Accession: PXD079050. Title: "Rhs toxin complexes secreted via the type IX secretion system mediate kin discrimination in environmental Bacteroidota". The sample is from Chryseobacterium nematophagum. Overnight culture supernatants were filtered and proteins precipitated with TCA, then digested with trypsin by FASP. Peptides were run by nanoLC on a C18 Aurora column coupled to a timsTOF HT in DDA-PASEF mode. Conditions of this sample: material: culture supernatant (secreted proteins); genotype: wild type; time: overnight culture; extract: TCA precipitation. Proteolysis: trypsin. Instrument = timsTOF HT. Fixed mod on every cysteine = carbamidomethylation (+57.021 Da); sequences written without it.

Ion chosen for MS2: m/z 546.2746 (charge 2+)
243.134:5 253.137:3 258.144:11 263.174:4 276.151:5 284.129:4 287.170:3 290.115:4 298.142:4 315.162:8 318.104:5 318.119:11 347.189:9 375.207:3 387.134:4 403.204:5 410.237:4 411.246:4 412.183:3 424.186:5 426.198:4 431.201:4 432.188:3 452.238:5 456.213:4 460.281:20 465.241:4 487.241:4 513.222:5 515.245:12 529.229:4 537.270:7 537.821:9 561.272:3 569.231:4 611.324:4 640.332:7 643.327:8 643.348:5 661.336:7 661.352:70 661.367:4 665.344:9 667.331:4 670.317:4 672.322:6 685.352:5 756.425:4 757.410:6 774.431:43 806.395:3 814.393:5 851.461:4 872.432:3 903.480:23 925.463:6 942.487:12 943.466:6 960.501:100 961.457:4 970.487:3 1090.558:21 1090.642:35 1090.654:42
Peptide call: MGELNSLAEK
Est. probability: 0.99
Mods: none; Calculated mass: 1090.5329 Da; Precursor error: +1.6 ppm; Explained intensity: 53%
Assignments: 243.134: internal-EL | 258.144: y(2)-H2O | 276.151: y(2) | 290.115: a(3) | 347.189: y(3) | 403.204: a(4) | 431.201: b(4) | 452.238: y(8)++ | 460.281: y(4) | 537.270: parent-H2O++ | 643.348: y(6)-H2O | 661.352: y(6) | 756.425: y(7)-H2O | 757.410: y(7)-NH3 | 774.431: y(7) | 903.480: y(8) | 942.487: y(9)-H2O | 943.466: y(9)-NH3 | 960.501: y(9)